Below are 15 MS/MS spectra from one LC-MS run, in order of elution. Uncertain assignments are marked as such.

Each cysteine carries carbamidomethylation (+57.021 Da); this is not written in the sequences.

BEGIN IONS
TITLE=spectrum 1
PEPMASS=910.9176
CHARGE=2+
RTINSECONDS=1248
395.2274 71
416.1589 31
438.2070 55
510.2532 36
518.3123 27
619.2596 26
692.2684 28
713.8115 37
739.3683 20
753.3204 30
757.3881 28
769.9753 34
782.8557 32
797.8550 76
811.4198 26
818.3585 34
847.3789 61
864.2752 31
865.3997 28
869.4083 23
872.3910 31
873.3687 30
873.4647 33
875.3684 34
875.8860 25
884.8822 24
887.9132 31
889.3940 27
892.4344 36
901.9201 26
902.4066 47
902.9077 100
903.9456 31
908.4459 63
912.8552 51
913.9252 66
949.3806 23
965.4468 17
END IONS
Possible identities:
1) KGHDGEEVTETQDFTK (prob. 90%)
Ion assignments: 395.23 [y3], 438.21 [b4], 510.25 [y4], 713.81 [b13(2+)], 739.37 [y6], 753.32 [b7], 818.36 [y14(2+)], 901.92 [precursor-18(2+)], 902.41 [precursor-17(2+)], 902.91 [precursor-17(2+) M+1]

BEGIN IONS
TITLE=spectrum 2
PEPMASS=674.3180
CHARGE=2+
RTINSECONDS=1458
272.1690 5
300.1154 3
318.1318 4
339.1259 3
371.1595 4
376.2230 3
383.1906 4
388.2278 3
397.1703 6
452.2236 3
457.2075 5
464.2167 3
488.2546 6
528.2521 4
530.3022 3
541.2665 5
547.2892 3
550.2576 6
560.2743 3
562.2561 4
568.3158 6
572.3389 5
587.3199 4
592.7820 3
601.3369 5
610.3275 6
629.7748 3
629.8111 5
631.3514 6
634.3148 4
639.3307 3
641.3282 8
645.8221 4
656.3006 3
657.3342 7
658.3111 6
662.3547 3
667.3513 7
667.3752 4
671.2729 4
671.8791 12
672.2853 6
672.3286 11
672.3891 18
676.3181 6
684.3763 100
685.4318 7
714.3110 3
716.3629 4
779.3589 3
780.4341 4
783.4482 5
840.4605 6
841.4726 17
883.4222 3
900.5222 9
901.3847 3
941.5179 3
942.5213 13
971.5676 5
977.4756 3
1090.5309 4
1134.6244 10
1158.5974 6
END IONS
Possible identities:
1) EQLNM[Oxidation]DAAAAAAR (prob. 90%)
Ion assignments: 388.23 [y4], 530.30 [y6], 601.34 [y7], 716.36 [y8], 1090.53 [y11]
Probably co-isolated: VIYASQITAKPR (2+), giving 272.17 [y2], 376.22 [b3], 685.43 [y6], 900.52 [y8], 1134.62 [y10]

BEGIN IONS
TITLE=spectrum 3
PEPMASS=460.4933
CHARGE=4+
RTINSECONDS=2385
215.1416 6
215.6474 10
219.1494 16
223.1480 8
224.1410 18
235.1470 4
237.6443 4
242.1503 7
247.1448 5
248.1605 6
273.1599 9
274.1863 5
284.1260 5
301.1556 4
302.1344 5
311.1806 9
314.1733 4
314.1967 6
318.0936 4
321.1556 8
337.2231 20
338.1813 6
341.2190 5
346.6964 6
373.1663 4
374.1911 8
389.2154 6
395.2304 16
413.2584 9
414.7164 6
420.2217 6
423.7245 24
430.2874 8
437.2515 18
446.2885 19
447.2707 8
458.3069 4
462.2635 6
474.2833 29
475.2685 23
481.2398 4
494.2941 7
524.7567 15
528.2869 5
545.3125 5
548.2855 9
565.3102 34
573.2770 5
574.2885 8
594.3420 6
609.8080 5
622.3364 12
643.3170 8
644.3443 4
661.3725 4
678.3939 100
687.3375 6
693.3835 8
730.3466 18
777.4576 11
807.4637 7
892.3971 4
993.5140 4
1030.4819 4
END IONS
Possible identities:
1) GYRNLELFVRGTDGNK (prob. 60%)
Ion assignments: 301.16 [y3-17], 374.19 [y7(2+)], 414.72 [b7-18(2+)], 423.72 [b7(2+)], 609.81 [y11-17(2+)], 644.34 [b11-18(2+)], 730.35 [y7-17], 993.51 [b8]

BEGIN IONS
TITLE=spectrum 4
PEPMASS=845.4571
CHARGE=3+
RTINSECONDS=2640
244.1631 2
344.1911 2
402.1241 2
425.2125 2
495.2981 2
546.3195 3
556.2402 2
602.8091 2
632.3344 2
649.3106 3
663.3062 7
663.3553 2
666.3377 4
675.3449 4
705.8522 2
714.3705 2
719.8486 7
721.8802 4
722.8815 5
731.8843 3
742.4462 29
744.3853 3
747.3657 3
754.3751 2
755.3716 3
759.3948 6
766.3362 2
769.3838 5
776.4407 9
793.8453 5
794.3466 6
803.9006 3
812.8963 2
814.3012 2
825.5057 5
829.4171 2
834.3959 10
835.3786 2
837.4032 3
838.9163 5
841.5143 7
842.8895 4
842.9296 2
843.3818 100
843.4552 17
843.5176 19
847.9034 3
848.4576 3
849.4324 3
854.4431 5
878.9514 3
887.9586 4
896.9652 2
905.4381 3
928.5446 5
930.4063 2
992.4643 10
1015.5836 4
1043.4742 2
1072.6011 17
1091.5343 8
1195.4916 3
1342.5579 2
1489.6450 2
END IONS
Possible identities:
1) AVHLNQLPSSASGSLGSSVPVQGLTK (prob. 90%)
Ion assignments: 546.32 [y5], 663.36 [b6], 666.34 [b14-18(2+)], 675.34 [b14(2+)], 722.88 [b15-18(2+)], 731.88 [b15(2+)], 742.45 [y7], 776.44 [b7], 838.92 [b18-17(2+)], 841.51 [y8], 887.96 [b19-18(2+)], 896.97 [b19(2+)], 928.54 [y9], 1015.58 [y10], 1072.60 [y11]

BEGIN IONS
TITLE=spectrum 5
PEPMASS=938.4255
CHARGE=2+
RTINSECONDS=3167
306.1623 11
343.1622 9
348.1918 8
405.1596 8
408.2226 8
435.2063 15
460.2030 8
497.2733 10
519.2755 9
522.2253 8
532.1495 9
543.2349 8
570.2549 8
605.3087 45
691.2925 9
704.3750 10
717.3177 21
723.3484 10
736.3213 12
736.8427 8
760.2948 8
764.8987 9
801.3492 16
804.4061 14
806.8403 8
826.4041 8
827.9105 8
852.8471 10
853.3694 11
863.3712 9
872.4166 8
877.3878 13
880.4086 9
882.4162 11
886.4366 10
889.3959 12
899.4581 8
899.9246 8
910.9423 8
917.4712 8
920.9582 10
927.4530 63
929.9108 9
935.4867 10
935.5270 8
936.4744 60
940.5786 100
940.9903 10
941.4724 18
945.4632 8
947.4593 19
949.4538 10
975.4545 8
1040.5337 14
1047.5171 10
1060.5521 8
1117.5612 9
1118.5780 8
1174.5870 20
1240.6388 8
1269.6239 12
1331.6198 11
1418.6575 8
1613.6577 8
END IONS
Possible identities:
1) GIGDDDEGGLENVGLEMR (prob. 50%)
2) GIGDDDEGGIENVGLEMR (prob. 50%)
The sequence fits with Ile and with Leu.
Ion assignments (top candidate): 306.16 [y2], 343.16 [b4], 435.21 [y3], 605.31 [y5], 704.38 [y6], 853.37 [y16(2+)], 929.91 [precursor-17(2+)], 947.46 [y8], 1060.55 [y9], 1117.56 [y10], 1174.59 [y11], 1418.66 [y13]

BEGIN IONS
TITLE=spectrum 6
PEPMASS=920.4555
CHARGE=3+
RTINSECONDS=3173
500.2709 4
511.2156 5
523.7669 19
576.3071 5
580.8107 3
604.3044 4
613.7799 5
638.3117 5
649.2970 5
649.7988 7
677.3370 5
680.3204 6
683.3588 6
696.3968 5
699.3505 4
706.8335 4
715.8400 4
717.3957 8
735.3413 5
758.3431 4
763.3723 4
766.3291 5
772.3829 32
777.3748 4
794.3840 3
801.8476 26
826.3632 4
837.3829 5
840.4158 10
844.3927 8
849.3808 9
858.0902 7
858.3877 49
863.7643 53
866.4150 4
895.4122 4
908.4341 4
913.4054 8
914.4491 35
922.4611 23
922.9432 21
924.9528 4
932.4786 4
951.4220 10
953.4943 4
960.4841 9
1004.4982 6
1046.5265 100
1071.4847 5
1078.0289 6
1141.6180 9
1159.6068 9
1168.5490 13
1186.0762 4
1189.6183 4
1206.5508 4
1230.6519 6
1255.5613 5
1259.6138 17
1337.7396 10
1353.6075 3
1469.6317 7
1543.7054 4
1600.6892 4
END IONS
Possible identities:
1) QIFSEFSGGTRPVDEVGLYTGTGDVK (prob. 90%)
Ion assignments: 576.31 [y6], 677.34 [y7], 735.34 [b6-17], 840.42 [y8], 866.42 [b16-18(2+)], 895.41 [b17-17(2+)], 914.45 [precursor-18(3+)], 932.48 [y18(2+)], 953.49 [y9], 960.48 [b18(2+)], 1004.50 [y20(2+)], 1078.03 [y21(2+)], 1186.08 [y23(2+)], 1259.61 [y24(2+)]

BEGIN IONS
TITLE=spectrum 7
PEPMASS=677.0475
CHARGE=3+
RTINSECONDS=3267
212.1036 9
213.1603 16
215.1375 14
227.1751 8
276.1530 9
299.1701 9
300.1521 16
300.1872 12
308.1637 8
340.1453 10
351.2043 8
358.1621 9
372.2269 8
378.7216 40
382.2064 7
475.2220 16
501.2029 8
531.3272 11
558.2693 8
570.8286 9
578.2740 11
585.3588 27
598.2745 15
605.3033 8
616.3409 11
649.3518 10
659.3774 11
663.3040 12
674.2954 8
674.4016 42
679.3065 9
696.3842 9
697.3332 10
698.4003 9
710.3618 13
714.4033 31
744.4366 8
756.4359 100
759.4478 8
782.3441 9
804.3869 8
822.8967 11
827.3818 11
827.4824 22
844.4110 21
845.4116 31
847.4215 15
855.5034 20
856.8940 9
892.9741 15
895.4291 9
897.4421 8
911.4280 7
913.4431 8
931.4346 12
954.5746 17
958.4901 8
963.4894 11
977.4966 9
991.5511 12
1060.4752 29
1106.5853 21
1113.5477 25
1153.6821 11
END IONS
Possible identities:
1) VITSDPYVTVVVPQATLAR (prob. 90%)
Ion assignments: 213.16 [b2], 378.72 [y7(2+)], 475.22 [internal DPYV], 531.33 [y5], 659.38 [y6], 756.44 [y7], 855.50 [y8], 954.57 [y9], 958.49 [b9-18]

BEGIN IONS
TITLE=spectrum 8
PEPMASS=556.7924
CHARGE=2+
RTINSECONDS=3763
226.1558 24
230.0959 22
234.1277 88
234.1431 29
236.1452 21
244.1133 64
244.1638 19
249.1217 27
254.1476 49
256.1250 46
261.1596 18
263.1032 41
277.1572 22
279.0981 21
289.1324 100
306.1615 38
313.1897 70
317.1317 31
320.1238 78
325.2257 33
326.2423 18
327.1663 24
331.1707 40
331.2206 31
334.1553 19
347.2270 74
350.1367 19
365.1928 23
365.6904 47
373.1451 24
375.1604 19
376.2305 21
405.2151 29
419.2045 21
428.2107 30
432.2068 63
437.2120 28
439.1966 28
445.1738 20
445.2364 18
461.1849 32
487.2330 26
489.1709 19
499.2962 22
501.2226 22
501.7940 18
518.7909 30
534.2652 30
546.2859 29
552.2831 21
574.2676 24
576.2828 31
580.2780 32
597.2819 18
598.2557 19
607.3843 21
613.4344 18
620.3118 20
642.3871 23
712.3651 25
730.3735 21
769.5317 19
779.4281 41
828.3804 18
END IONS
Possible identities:
1) WFGDFILSK (prob. 90%)
Ion assignments: 234.14 [y2], 306.16 [a2], 334.16 [b2], 347.23 [y3], 607.38 [y5], 779.43 [y7]

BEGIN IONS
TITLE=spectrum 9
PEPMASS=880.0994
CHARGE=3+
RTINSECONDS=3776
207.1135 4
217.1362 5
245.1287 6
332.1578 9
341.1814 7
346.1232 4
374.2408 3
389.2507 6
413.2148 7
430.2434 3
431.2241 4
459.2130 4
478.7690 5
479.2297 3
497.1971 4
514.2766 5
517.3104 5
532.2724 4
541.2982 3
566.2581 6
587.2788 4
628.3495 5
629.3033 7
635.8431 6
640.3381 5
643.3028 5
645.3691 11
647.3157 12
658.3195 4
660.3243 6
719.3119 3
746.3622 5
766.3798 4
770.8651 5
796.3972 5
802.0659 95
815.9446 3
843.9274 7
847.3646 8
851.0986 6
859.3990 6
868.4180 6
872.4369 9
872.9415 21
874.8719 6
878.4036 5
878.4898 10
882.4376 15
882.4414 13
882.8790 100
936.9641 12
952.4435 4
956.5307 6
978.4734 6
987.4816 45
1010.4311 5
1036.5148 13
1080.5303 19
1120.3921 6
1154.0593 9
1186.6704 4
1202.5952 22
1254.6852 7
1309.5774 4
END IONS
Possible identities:
1) SFPFSVTEGPDGYPLIHANYLGEK (prob. 90%)
Ion assignments: 207.11 [a2], 332.16 [b3], 479.23 [b4], 532.27 [internal PFSVT], 566.26 [b5], 647.32 [b6-18], 766.38 [b7], 802.07 [y22(3+)], 843.93 [y15(2+)], 872.44 [y16(2+)], 936.96 [y17(2+)], 952.44 [b9], 978.47 [y18-18(2+)], 987.48 [y18(2+)], 1080.53 [y20(2+)], 1154.06 [y21(2+)], 1202.60 [y22(2+)], 1254.69 [y11]

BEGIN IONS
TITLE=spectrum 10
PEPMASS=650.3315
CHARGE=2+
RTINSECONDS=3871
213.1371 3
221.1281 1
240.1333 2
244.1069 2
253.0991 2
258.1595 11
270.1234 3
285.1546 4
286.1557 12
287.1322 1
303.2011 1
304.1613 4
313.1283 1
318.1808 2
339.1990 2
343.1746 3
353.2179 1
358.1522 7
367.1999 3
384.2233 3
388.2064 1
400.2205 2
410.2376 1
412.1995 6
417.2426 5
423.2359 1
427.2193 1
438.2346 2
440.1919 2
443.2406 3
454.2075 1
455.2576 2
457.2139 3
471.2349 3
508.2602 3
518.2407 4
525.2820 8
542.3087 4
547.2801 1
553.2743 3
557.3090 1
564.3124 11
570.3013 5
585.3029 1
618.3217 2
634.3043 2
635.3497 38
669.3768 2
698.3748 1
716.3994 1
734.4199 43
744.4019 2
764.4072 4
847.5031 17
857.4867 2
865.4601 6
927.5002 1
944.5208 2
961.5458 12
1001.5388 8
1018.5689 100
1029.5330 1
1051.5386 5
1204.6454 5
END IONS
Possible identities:
1) FTWTIPMFTR (prob. 90%)
Ion assignments: 221.13 [a2], 258.16 [y2-18], 423.24 [y3], 518.24 [b4-18], 634.30 [y5-17], 764.41 [y6], 865.46 [y7], 1051.54 [y8]

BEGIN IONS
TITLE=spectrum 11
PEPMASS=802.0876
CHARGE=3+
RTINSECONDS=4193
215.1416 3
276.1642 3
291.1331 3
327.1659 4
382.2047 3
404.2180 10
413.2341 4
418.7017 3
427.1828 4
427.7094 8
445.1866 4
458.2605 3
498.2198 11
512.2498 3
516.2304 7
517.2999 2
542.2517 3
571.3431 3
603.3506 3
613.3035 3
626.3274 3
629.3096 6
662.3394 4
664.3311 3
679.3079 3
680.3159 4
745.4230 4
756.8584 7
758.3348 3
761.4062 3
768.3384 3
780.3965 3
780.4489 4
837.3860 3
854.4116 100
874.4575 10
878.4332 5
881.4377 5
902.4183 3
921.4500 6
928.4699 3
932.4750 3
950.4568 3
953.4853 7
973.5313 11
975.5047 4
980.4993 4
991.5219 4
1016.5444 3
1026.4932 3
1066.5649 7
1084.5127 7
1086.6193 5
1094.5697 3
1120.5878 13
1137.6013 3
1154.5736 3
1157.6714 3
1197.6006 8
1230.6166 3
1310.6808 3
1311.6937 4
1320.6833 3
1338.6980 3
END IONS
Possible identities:
1) LTGSVISSFLDFALVPGSEAHTR (prob. 99%)
Ion assignments: 215.14 [b2], 276.16 [y2], 418.70 [y8-18(2+)], 427.71 [y8(2+)], 458.26 [b5], 571.34 [b6], 613.30 [y5], 745.42 [b8], 837.39 [y8-17], 854.41 [y8], 874.46 [b9-18], 953.49 [y9], 1066.56 [y10], 1120.59 [b11], 1137.60 [y11], 1320.68 [b13-18], 1338.70 [b13]

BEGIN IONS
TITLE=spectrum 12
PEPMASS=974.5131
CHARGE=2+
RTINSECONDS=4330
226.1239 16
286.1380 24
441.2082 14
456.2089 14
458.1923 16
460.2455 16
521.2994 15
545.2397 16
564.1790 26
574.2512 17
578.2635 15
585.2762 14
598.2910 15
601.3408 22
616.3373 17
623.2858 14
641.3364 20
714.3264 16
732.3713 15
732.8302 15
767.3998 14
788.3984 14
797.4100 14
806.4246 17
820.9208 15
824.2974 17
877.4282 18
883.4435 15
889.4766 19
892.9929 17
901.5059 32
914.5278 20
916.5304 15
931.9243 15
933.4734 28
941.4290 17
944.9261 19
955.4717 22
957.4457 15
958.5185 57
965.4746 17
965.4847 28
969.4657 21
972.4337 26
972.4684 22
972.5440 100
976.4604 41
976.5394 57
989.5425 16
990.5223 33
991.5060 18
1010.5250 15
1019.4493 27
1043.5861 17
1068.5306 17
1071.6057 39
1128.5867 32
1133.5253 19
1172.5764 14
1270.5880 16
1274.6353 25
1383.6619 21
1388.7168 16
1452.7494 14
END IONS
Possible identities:
1) VADVLSEYLGGLNEDLIK (prob. 90%)
Ion assignments: 286.14 [b3], 877.43 [b8], 889.48 [y16(2+)], 901.51 [y8], 958.52 [y9], 990.52 [b9], 1071.61 [y10]

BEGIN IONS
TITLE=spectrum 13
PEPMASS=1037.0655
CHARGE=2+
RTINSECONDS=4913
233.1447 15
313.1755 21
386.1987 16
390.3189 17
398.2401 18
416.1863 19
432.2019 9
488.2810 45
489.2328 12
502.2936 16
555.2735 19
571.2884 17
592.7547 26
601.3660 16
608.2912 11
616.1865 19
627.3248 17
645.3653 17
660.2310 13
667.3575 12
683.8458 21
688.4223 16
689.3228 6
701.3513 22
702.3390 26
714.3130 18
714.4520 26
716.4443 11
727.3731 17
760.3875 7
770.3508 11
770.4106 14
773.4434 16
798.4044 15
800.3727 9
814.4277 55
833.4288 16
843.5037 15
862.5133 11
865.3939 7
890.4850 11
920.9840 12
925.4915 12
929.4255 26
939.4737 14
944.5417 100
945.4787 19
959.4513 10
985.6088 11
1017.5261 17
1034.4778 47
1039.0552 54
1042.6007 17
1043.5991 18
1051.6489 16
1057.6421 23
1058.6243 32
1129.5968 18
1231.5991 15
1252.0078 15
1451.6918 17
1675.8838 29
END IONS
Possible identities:
1) INVASSEIMALTELINNLK (prob. 99%)
Ion assignments: 398.24 [b4], 488.28 [y4], 555.27 [b6-17], 601.37 [y5], 701.35 [b7], 714.45 [y6], 814.43 [b8], 843.50 [y7], 944.54 [y8], 945.48 [b9], 1057.64 [y9], 1129.60 [b11], 1675.88 [y15]

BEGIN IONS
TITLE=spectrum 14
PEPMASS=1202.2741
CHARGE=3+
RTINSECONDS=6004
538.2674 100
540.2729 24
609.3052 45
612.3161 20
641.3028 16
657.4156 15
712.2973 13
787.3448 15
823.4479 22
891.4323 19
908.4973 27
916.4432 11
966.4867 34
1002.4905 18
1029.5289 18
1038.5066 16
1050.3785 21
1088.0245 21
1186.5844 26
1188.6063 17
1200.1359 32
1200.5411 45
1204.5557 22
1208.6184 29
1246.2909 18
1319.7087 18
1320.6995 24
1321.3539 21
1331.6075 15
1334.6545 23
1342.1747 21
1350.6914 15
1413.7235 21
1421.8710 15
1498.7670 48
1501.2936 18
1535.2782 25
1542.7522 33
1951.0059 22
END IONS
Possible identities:
1) LVASPSTDEQGFYILNTIIENLDYSVIAPYMK (prob. 60%)
Ion assignments: 538.27 [y4], 609.31 [y5], 908.50 [y8], 1186.58 [y10], 1413.72 [y12], 1542.75 [y13]

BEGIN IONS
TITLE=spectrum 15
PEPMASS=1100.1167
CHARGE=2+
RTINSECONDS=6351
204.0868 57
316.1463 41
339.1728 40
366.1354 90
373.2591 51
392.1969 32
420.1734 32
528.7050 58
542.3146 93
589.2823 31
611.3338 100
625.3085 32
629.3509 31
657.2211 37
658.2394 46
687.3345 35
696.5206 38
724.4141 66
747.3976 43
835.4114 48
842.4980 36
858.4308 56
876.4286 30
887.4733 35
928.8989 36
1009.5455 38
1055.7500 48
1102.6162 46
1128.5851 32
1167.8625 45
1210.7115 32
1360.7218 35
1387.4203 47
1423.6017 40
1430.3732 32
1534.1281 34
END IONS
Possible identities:
1) DSLILSIVQQLIEDSATVVR (prob. 90%)
Ion assignments: 316.15 [b3], 373.26 [y3], 542.31 [b5], 611.33 [b6-18], 629.35 [b6], 724.41 [b7-18], 747.40 [y7], 858.43 [y8-18], 876.43 [y8], 1102.62 [y10], 1210.71 [b11]

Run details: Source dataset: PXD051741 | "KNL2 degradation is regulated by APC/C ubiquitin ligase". Sampled organism(s): Arabidopsis thaliana. The sample: extract: IgG bead affinity purification, in-gel tryptic digest. Proteins were cut into peptides with trypsin. Instrument: maXis.